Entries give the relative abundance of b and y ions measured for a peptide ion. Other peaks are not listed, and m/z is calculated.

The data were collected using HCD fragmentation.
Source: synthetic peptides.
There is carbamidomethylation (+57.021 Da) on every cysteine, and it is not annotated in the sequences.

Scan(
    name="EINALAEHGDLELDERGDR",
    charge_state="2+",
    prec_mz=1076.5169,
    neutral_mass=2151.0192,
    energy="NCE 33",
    mz=[175.119,632.311,1050.485,706.332,1102.549,1520.723,428.214,1011.996,989.461,989.465,860.422,357.177,955.454,878.437,347.167,806.372,1292.612,541.298,898.432,935.458,1274.597,862.914,503.268,770.853,612.335,1163.569,243.134,741.378,747.338],
    intensity=[100,74,71,68,44,37,36,22,19,19,18,17,16,15,15,14,12,12,12,12,11,11,10,6,5,5,4,4,3],
    ann=["y1","y5","b10","y12^2","y9","b14","b4","y18^2","b18^2","y8","y7","b3","y17^2","b8","y3","y14^2","b12","b5","y16^2","b9","y11","y15^2","y4","y13^2","b6","b11","b2","b7","y6"]
)

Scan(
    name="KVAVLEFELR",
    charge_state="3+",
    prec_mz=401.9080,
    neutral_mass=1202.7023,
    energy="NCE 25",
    mz=[564.314,398.276,511.360,417.246,288.203,282.661,640.403,693.357,175.119,299.208,787.471,320.705,403.724,228.171,806.441,347.182],
    intensity=[100,76,56,53,33,33,33,32,13,4,3,2,2,1,1,1],
    ann=["y4","b4","b5","y3","y2","y4^2","b6","y5","y1","b3","b7","b6^2","y6^2","b2","y6","y5^2"]
)

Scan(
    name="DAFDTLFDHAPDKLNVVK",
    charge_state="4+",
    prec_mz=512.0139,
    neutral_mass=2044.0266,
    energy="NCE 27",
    mz=[691.875,798.941,620.328,571.305,187.071,748.417,532.963,856.454,618.341,560.827,912.551,147.113,456.779,461.586,492.298,334.140,700.472,246.181,983.588,459.293,550.214,449.167,644.007],
    intensity=[100,65,64,61,60,57,37,34,23,21,21,17,14,13,8,5,4,4,4,3,3,3,3],
    ann=["y12^2","y14^2","y16^3","y15^3","b2","y13^2","y14^3","y15^2","y11^2","y10^2","y8","y1","y8^2","y12^3","y9^2","b3","y6","y2","y9","y4","b5","b4","y17^3"]
)

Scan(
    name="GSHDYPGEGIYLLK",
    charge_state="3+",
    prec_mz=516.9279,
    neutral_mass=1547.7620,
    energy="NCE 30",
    mz=[706.450,560.210,536.344,260.197,147.113,892.514,714.284,900.348,397.147,373.281,835.492,422.167,495.287],
    intensity=[100,95,83,60,53,38,36,31,31,27,27,20,15],
    ann=["y6","b5","y4","y2","y1","y8","b7","b9","b4","y3","y7","b8^2","y9^2"]
)